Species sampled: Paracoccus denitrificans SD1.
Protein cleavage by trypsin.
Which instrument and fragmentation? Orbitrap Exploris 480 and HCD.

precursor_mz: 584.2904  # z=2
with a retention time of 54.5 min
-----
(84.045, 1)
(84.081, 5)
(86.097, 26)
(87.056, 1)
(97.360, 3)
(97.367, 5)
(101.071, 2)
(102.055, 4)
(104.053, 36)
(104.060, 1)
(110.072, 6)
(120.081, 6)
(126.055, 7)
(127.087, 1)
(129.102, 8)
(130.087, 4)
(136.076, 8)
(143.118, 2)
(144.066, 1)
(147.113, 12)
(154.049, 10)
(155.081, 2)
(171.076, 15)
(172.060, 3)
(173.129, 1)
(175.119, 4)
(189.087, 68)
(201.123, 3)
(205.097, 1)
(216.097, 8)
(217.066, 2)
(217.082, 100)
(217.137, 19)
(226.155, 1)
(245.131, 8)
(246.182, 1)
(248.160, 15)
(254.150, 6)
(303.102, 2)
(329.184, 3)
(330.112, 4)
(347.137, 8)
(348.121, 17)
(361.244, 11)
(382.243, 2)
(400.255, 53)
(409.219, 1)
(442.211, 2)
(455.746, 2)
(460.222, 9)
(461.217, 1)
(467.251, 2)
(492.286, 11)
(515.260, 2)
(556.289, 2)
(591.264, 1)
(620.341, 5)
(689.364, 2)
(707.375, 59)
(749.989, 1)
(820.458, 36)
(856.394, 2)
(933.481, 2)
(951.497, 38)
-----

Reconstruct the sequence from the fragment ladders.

The 2+ precursor at m/z 584.2904 corresponds to a neutral mass of 1166.566 Da.

y-ion ladder, read starting at the C-terminus, from H2O plus a proton (19.018):
y1 147.113: +128.095 = K
y2 248.160: +101.047 = T
y3 361.244: +113.084 = L/I
y4 492.286: +131.042 = M
y5 620.341: +128.055 = Q
y6 707.375: +87.034 = S
y7 820.458: +113.083 = L/I
y8 951.497: +131.039 = M
Step from the final y ion to the whole peptide (MH+): 216.08 = tentatively C + L/I, or D + T, or E + S, order unknown

In the b series, reading runs from the N-terminus and begins at a proton (1.007):
b2 217.082: +216.075 = tentatively C + L/I, or D + T, or E + S, order unknown
b3 348.121: +131.039 = M

Partial sequence: (216.075 Da)MLSQMLTK. Leu and Ile weigh the same, so both are written L.

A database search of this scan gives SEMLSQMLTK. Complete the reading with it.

The gap of 216.075 is SE, calculated 216.075.
Total: 1166.568 Da calculated, 1166.566 Da from the precursor.

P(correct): 0.99
Peak annotations: 147.113 y1 +K; 248.160 y2 +T; 361.244 y3 +L; 492.286 y4 +M; 620.341 y5 +Q; 707.375 y6 +S; 820.458 y7 +L; 951.497 y8 +M; 217.082 b2 +SE; 348.121 b3 +M; 129.102 y1-H2O; 130.087 y1-NH3; 689.364 y6-H2O; 933.481 y8-H2O; 467.251 y8-H2O++; 330.112 b3-H2O; 189.087 a2; 173.129 internal-LS-CO; 201.123 internal-LS; 216.097 internal-SQ; 217.137 internal-ML-CO; 245.131 internal-ML; 329.184 internal-LSQ; 347.137 internal-SQM; 460.222 internal-MLSQ; 84.045 E-H2O immonium; 84.081 K-NH3 immonium; 86.097 L/I immonium; 101.071 Q immonium; 102.055 E immonium; 104.053 M immonium